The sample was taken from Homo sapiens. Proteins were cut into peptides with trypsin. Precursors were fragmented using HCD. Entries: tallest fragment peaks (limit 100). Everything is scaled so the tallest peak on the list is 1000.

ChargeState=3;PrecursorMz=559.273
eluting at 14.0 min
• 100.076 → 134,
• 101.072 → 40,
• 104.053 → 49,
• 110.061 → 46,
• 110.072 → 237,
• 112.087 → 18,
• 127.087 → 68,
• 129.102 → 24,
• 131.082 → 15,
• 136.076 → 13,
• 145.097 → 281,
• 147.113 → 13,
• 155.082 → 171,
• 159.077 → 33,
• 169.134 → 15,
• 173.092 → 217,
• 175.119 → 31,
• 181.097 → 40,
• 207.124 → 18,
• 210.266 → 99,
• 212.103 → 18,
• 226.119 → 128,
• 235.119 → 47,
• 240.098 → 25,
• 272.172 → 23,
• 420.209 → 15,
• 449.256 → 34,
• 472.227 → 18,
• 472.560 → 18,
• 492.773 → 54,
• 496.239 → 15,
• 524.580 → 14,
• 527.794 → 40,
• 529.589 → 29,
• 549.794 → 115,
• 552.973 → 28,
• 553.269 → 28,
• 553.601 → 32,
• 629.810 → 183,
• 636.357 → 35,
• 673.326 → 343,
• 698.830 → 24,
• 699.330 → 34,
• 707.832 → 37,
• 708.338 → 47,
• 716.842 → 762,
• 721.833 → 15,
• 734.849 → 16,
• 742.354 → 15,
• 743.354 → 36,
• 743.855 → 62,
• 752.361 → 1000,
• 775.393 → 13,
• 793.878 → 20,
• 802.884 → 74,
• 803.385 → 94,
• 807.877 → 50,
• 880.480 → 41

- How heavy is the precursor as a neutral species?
  Using (m/z − 1.00728) × 3, the mass is 1674.797 Da.

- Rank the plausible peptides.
  * ATASSC[Carbamidomethyl]NSPFPQRPR	99%

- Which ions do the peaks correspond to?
  imm. Q 101.072
imm. R-NH3 112.087
internal AS-CO 131.082
a(2) 145.097
b(2)-H2O 155.082
internal AS 159.077
b(2) 173.092
y(1) 175.119
b(3)-H2O 226.119
y(2) 272.172
y(7)++ 449.256
y(8)++ 492.773
y(9)++ 549.794
p-H2O+++ 553.269
p-NH3+++ 553.601
y(10)++ 629.810
y(5)-NH3 636.357
y(11)++ 673.326
y(12)-H2O++ 707.832
y(12)-H2O++ M+1 708.338
y(12)++ 716.842
y(13)-H2O++ 743.354
y(13)-H2O++ M+1 743.855
y(13)++ 752.361
y(14)-H2O++ 793.878
y(14)++ 802.884
y(14)++ M+1 803.385
y(7)-NH3 880.480